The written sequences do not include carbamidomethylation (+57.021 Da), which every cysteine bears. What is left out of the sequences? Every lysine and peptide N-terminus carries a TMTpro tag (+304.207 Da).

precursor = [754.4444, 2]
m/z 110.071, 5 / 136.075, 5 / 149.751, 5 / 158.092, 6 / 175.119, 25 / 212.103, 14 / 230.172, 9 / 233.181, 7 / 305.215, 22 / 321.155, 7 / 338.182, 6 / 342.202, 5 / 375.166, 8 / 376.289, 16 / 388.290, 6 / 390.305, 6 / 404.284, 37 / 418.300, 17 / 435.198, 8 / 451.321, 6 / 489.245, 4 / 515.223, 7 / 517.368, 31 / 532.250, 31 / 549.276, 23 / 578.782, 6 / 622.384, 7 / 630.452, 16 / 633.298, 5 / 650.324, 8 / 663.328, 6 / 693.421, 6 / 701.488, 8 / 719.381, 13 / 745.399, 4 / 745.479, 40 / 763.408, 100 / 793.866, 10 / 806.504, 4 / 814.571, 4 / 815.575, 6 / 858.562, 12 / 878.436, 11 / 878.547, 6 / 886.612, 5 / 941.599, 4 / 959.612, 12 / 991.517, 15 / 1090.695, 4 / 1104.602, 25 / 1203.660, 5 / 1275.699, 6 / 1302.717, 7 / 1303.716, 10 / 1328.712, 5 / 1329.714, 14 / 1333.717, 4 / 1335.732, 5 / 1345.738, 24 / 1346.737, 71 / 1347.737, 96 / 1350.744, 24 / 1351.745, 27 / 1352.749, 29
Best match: VILDLTPNYR
Est. probability: 0.99
Mods: only the fixed ones
Molecular formula: C63[13C]7H115N15[15N]2O19
Mass error: +0.8 ppm
Organism: Homo sapiens
Neutral mass: 1506.874 Da
Fragment assignments: 763.408: y6+; 745.479: b4+; 404.284: b1+; 517.368: b2+; 532.250: y4-NH3+; 1104.602: y9+; 175.119: y1+; 549.276: y4+; 305.215: whole tag; 630.452: b3+; 376.289: a1+; 991.517: y8+; 212.103: internal PN; 858.562: b5+; 959.612: b6+; 878.436: y7+; 650.324: y5+; 435.198: y3-NH3+; 375.166: internal PNY; 321.155: y2-NH3+; 158.092: y1-NH3+; 338.182: y2+; 136.075: imm. Y; 342.202: internal ILD; 633.298: y5-NH3+; 941.599: b6-H2O+; 745.399: y6-H2O+

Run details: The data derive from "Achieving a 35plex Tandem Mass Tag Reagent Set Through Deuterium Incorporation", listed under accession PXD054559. The sample derives from Homo sapiens. Conditions of this sample: material: cells. Proteins were proteolysed with trypsin. Fragmentation was carried out by HCD.